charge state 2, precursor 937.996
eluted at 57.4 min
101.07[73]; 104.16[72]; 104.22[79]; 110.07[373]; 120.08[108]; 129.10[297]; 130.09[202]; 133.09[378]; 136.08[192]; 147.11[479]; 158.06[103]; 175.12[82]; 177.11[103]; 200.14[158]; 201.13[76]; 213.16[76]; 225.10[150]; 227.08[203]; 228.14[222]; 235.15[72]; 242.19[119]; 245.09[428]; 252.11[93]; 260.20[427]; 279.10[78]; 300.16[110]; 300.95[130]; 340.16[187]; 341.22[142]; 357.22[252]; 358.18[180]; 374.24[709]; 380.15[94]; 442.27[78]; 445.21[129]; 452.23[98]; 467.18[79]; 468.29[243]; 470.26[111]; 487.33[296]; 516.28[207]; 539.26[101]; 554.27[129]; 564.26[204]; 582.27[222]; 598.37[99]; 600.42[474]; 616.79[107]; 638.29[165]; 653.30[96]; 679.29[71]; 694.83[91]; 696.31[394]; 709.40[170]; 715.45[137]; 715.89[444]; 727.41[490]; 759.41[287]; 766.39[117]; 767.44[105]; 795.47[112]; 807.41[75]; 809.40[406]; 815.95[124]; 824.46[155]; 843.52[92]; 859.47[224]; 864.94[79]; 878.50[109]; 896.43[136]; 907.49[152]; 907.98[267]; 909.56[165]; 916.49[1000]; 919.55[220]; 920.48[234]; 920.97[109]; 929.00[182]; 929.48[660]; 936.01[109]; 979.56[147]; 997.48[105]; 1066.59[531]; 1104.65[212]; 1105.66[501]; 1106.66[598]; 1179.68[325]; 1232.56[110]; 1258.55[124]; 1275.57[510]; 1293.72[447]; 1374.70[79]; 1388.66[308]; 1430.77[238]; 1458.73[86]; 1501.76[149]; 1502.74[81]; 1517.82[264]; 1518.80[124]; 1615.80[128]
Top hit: [Carbamyl]-NSLSHNLSTYDLLNIK (prob. 70%)
Assignments:
374.24	y3
929.48	prec-NH3++
1066.59	y9
1275.57	b11
147.11	y1
600.42	y5
1293.72	y11
715.89	y12++
245.09	b2
260.20	y2
809.40	b7
696.31	b6
110.07	H immonium
1179.68	y10
1388.66	b12
129.10	y1-H2O
487.33	y4
759.41	y13++
1517.82	y13
357.22	y3-NH3
1430.77	y12
859.47	y15++
228.14	internal NL
582.27	b5
564.26	b5-H2O
227.08	b2-H2O
130.09	y1-NH3
136.08	Y immonium
340.16	b3-H2O
929.00	prec-H2O++
358.18	b3
638.29	b11++
200.14	internal NL-CO
225.10	internal SH
979.56	y8
341.22	internal LLN
715.45	y6
896.43	b8
445.21	b4
554.27	a5
1615.80	b14
815.95	y14++
1258.55	b11-NH3
242.19	y2-H2O
997.48	b9
158.06	b1
452.23	internal LSHN
380.15	internal TYD
252.11	internal HN
694.83	b12++
864.94	b15++
467.18	internal STYD
279.10	internal YD
201.13	internal SL
679.29	b6-NH3

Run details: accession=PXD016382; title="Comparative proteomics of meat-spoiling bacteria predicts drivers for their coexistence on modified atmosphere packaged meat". Proteins were digested with trypsin. The fragmentation method was HCD, and the measurements were made on Q Exactive HF-X.